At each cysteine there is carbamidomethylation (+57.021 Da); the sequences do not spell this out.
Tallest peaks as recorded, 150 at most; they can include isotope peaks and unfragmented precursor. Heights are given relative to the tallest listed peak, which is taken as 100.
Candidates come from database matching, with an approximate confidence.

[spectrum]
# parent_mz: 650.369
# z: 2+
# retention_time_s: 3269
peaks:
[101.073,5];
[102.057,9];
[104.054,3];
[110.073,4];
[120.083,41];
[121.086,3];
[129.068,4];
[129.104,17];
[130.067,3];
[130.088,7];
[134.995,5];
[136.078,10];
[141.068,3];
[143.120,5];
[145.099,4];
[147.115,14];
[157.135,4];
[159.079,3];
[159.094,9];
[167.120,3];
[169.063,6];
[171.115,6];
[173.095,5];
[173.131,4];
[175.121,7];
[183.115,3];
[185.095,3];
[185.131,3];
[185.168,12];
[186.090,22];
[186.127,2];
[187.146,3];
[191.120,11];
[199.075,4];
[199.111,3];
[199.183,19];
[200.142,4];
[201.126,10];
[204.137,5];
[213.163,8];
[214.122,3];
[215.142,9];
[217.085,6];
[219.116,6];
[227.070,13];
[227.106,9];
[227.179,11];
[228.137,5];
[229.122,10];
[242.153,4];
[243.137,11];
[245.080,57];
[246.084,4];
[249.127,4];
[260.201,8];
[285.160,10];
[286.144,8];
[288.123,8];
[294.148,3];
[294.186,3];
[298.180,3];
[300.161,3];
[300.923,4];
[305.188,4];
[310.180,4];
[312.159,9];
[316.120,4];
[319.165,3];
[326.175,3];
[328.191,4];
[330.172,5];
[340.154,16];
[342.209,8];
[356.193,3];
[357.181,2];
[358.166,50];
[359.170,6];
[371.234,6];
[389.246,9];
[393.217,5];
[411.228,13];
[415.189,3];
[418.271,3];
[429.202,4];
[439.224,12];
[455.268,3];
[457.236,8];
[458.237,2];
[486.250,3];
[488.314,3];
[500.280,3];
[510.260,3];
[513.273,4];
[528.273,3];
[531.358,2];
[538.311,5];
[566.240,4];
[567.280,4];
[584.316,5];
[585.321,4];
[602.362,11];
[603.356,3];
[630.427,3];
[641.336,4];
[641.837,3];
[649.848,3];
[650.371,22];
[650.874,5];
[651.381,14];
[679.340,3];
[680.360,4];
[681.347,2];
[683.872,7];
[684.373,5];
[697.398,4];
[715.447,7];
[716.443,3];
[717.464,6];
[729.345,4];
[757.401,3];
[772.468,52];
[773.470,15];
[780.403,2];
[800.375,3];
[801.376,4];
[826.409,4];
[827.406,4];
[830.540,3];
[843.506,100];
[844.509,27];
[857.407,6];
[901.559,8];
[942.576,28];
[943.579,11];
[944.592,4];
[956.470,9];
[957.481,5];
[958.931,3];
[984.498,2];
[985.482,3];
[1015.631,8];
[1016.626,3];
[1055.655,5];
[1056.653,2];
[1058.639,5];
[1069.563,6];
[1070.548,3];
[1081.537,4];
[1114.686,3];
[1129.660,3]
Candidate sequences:
- EDLVAGLNVELK | 99%
Bond coverage: 10 of 11; Source protein: GatB/YqeY domain-containing protein (yqeY, A0A1D2LUX2); Protein positions: 73-84; Species: Brochothrix thermosphacta
What each peak is:
101.073	internal AG-CO
102.057	a1
129.068	internal AG
129.104	y1-H2O
130.088	y1-NH3
143.120	internal VA-CO
147.115	y1
171.115	internal VA
185.168	internal LV-CO
186.127	internal NV-CO
200.142	internal LN-CO
201.126	internal DL-CO
213.163	internal LV
214.122	internal NV
215.142	internal EL-CO
217.085	a2
227.070	b2-H2O
228.137	internal LN
229.122	internal DL
242.153	internal AGL
243.137	internal EL
245.080	b2
246.084	b2 isotope
260.201	y2
285.160	internal GLN
328.191	internal DLV
330.172	a3
340.154	b3-H2O
342.209	internal VEL
358.166	b3
359.170	b3 isotope
371.234	y3-H2O
389.246	y3
439.224	b4-H2O
457.236	b4
458.237	b4 isotope
488.314	y4
500.280	a5
510.260	b5-H2O
528.273	b5
567.280	b6-H2O
602.362	y5
650.371	prec++
650.874	prec++ isotope
715.447	y6
772.468	y7
773.470	y7 isotope
843.506	y8
844.509	y8 isotope
942.576	y9
943.579	y9 isotope
1055.655	y10
1056.653	y10 isotope

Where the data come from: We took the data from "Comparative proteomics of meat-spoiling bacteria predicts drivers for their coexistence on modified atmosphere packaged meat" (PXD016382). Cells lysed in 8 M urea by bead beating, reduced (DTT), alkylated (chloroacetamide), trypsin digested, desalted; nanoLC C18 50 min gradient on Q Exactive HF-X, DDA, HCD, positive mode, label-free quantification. The enzyme used for digestion was trypsin. Instrument = Q Exactive HF-X; fragmentation = HCD.